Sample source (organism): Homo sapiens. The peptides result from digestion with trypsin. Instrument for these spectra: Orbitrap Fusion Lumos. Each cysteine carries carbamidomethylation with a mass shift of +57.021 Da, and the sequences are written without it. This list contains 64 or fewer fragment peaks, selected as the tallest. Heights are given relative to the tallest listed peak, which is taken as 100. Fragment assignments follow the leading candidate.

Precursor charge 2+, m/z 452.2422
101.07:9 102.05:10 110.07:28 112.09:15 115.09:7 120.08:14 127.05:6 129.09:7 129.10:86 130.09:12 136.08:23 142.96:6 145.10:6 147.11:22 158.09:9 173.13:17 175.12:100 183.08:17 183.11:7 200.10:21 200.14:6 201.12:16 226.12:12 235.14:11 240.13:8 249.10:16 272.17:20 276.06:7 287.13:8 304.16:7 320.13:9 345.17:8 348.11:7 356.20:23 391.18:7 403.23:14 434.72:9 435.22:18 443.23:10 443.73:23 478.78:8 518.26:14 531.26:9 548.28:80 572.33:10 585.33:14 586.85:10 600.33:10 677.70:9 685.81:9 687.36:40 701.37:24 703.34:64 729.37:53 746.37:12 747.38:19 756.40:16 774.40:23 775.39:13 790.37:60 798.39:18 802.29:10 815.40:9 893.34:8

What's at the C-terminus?
R, that is, arginine.

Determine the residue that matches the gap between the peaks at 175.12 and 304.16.
A residue mass of 129.04, that of glutamate (E), matches the observed gap of 129.04.

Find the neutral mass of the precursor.
Neutral mass: 902.470 Da; formula: (m/z − 1.00728) × 2.

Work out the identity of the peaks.
m/z 101.07: immonium Q
m/z 102.05: immonium E
m/z 112.09: immonium R-17
m/z 120.08: immonium F
m/z 158.09: y1-17
m/z 175.12: y1
m/z 183.08: b2-17
m/z 200.10: b2
m/z 287.13: y2-17
m/z 304.16: y2
m/z 356.20: b3
m/z 443.73: precursor-17(2+)
m/z 548.28: y4
m/z 600.33: b5
m/z 687.36: y5-17
m/z 701.37: a6
m/z 729.37: b6
m/z 815.40: y6-17

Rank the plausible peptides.
1) AQRPFER, probability 0.90

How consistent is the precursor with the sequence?
The error is -2.7 ppm, given a calculated m/z of 452.2434.

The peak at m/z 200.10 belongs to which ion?
The signal at m/z 200.10 is annotated b2: the first 2 residues (AQ), charge 1+.